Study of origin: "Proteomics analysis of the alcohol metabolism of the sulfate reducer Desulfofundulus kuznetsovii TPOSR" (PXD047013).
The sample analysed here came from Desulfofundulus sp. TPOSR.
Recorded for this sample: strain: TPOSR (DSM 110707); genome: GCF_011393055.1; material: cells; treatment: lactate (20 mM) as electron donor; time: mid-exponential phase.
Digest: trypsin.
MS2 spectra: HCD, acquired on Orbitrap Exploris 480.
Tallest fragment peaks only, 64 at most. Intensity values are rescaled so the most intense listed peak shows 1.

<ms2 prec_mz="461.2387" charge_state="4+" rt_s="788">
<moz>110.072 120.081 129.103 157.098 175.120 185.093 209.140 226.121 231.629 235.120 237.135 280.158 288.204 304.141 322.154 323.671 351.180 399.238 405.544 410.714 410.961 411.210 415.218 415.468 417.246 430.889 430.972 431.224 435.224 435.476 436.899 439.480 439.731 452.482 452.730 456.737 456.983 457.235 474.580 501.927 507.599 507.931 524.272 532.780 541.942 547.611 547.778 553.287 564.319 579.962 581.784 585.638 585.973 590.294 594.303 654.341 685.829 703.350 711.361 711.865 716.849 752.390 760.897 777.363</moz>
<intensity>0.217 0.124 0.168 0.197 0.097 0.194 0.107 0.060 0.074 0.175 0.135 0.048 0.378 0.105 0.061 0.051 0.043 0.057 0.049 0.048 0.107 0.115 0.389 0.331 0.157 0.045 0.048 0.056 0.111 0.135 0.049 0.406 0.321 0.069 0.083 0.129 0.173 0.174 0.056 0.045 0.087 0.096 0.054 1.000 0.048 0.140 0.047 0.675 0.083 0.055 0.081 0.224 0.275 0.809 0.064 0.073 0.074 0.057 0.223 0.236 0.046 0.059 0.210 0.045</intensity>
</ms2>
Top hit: SPHVNKDSREQFEIR
Match confidence: 99%
Next best: none
Modifications: none; Molecular formula: C78H124N26O26; Mass error: +4.2 ppm; Share of listed intensity explained: 83%; Bonds covered: 12 of 14; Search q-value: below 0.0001; Source protein: Small ribosomal subunit protein uS10 (rpsJ, A0A1M6G7F8); Position in protein: 54-68; Precursor neutral mass: 1840.926 Da; Residues the ladder does not order: S8-R9, E10-Q11
What each peak is: 110.072 immonium H; 120.081 immonium F; 157.098 a2; 175.120 y1; 185.093 b2; 209.140 int. HV-CO; 235.120 int. PH; 237.135 int. HV; 288.204 y2; 304.141 b3-H2O; 322.154 b3; 323.671 b6-NH3 2+; 351.180 int. HVN; 399.238 y3-H2O; 411.210 y6 2+; 415.218 y13 4+; 415.468 y13 4+ iso1; 417.246 y3; 439.480 y14 4+; 439.731 y14 4+ iso1; 456.737 parent-H2O 4+; 456.983 parent-NH3 4+; 457.235 parent-NH3 4+ iso1; 474.580 y11 3+; 507.599 y12 3+; 507.931 y12 3+ iso1; 524.272 y8-NH3 2+; 532.780 y8 2+; 553.287 y13 3+; 564.319 y4; 581.784 y9-NH3 2+; 585.638 y14 3+; 585.973 y14 3+ iso1; 590.294 y9 2+; 654.341 y10 2+; 711.361 y11 2+; 711.865 y11 2+ iso1; 752.390 y12-NH3 2+; 760.897 y12 2+